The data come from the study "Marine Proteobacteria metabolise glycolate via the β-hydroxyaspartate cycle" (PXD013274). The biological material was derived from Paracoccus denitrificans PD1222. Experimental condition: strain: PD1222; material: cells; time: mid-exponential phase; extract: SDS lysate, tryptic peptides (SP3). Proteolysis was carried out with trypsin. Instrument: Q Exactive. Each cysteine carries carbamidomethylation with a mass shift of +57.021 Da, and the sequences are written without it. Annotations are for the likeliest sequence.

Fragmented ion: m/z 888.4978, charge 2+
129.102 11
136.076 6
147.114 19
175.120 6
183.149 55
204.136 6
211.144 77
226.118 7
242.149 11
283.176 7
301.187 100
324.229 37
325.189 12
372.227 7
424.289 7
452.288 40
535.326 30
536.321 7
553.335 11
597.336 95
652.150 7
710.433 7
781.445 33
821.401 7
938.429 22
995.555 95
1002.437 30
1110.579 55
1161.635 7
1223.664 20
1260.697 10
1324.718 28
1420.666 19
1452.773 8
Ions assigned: 147.114 = y1+, 204.136 = y2+, 301.187 = y3+, 372.227 = y4+, 597.336 = y7+, 995.555 = y11+, 1110.579 = y12+, 1223.664 = y13+, 1324.718 = y14+, 1452.773 = y15+, 211.144 = b2+, 324.229 = b3+, 452.288 = b4+, 553.335 = b5+, 781.445 = b7+, 129.102 = y1-H2O+, 283.176 = y3-H2O+, 535.326 = b5-H2O+, 183.149 = a2+, 226.118 = int. PAG, 242.149 = int. LQ
Putative IDs: {"PLLQTIDPSTLPAGAPGK": "very high"}
Modifications: none; Elemental formula: C80H134N20O25; Theoretical neutral mass: 1774.9829 Da; Precursor mass error: -1.0 ppm; Share of listed intensity explained: 84%; Bond coverage: 11 of 17; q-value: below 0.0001; Taxon: Paracoccus denitrificans; Observed mass: 1774.981 Da